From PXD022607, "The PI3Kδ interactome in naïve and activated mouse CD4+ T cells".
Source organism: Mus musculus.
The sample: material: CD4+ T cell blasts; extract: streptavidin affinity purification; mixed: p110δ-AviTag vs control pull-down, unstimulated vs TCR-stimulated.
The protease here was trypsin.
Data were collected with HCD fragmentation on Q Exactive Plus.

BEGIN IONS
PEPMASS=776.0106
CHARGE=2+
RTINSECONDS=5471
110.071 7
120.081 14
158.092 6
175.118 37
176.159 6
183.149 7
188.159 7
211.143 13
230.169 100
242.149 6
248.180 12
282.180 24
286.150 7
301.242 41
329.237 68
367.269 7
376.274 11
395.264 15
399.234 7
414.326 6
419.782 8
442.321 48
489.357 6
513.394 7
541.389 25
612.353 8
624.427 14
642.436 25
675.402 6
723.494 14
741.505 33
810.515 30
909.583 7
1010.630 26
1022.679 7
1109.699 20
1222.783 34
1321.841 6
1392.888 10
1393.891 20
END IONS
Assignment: [TMT6plex]-VLVTVPLAILQR
P(correct): 99%
Could also be: none found
Chemical formula: C70[13C]4H132N17[15N]O17 | Calculated monoisotopic mass: 1550.0122 Da | Precursor mass error: -3.6 ppm | Intensity explained: 83% | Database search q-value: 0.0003 | Protein match: Lysine-specific histone demethylase 1B (Kdm1b, Q8CIG3) | Protein positions: 629-640 | Measured neutral mass: 1550.007 Da | Order not fixed by the main ion series: P6-A8, I9-Q11
Matched peaks:
| m/z | ion |
|---|---|
| 230.169 | tag ion |
| 329.237 | b1 |
| 442.321 | b2 |
| 301.242 | a1 |
| 175.118 | y1 |
| 1222.783 | y11 |
| 741.505 | b5 |
| 810.515 | y7 |
| 1010.630 | y9 |
| 642.436 | b4 |
| 541.389 | b3 |
| 282.180 | internal PLA |
| 1109.699 | y10 |
| 395.264 | internal PLAI |
| 624.427 | b4-H2O |
| 723.494 | b5-H2O |
| 211.143 | internal PL |
| 183.149 | internal PL-CO |
| 909.583 | y8 |
| 1022.679 | b8 |
| 286.150 | y2-NH3 |
| 513.394 | a3 |
| 399.234 | y3-NH3 |
| 242.149 | internal LQ |
| 158.092 | y1-NH3 |
| 414.326 | a2 |